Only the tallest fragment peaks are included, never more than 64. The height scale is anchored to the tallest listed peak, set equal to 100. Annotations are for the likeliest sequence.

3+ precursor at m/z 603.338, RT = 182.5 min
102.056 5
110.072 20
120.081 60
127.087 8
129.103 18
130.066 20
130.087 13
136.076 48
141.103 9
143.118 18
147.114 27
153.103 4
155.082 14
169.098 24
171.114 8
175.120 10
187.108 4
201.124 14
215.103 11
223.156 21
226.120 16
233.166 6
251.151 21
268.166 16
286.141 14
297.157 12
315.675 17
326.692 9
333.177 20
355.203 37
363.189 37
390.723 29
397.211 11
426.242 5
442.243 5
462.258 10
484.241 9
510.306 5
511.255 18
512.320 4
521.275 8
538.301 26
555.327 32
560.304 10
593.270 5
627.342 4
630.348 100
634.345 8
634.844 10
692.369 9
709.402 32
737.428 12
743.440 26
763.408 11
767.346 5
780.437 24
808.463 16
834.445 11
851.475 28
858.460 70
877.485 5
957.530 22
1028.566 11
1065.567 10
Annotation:
102.056 imm(E)
127.087 PG-CO internal
129.103 y1-H2O
130.087 y1-NH3
141.103 PA-CO internal
143.118 AV-CO internal
147.114 y1
155.082 PG internal
169.098 PA internal
171.114 AV internal
187.108 VS internal
215.103 VD internal
226.120 PGA internal
268.166 LPG internal
286.141 AVD internal
297.157 PGAA internal
315.675 y6^2
326.692 b6^2
355.203 b7^2
363.189 y3
390.723 b8^2
397.211 DLPA internal
426.242 b9^2
442.243 b4
462.258 y4
484.241 PAVSE internal
511.255 PGAAVD internal
538.301 b5-NH3
555.327 b5
627.342 y13^2
630.348 y6
692.369 b7-NH3
709.402 b7
743.440 y7
763.408 b8-NH3
780.437 b8
834.445 b9-NH3
851.475 b9
858.460 y8
957.530 y9
1028.566 y10
1065.567 b11
Matches:
1) [Carbamyl]-KGVNLPGAAVDLPAVSEK, probability 0.99
Modified residues: carbamylation on the N-terminus
Molecular formula: C79H134N22O26
Share of listed intensity explained: 71%
Bond coverage: 12 of 17
Measured neutral mass: 1806.992 Da
Order not fixed by the main ion series: K1-N4, P13-A14, S16-E17

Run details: The material is from Homo sapiens. Sample conditions: material: cell line; strain: IGROV1. Protease used: trypsin. Fragmentation was done with HCD.